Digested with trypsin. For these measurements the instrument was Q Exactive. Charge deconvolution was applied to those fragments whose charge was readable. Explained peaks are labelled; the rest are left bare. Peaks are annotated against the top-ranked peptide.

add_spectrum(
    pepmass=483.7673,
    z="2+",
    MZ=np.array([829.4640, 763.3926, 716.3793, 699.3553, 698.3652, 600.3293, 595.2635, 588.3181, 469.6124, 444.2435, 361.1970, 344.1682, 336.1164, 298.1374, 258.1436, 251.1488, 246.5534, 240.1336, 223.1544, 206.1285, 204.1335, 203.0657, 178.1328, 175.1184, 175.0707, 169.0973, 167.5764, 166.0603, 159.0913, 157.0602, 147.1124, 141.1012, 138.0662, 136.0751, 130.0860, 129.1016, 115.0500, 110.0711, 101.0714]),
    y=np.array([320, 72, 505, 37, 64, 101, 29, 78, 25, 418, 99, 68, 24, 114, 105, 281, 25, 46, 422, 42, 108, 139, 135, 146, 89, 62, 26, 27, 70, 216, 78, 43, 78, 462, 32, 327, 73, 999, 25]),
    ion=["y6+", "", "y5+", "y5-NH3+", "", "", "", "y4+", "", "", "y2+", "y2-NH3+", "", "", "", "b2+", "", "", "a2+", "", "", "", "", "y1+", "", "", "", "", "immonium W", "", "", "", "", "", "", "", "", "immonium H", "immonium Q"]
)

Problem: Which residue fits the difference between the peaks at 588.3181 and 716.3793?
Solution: Gap: 128.0612 | Match: glutamine (Q) | Residue mass: 128.0586

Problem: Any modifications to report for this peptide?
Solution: No, nothing to report.

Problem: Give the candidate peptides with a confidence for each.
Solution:
* HLQQVWR, probability 98%

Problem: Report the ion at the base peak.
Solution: The ion observed at m/z 110.0711 is immonium H. It represents the immonium ion of histidine.

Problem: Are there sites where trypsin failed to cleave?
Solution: No site was missed.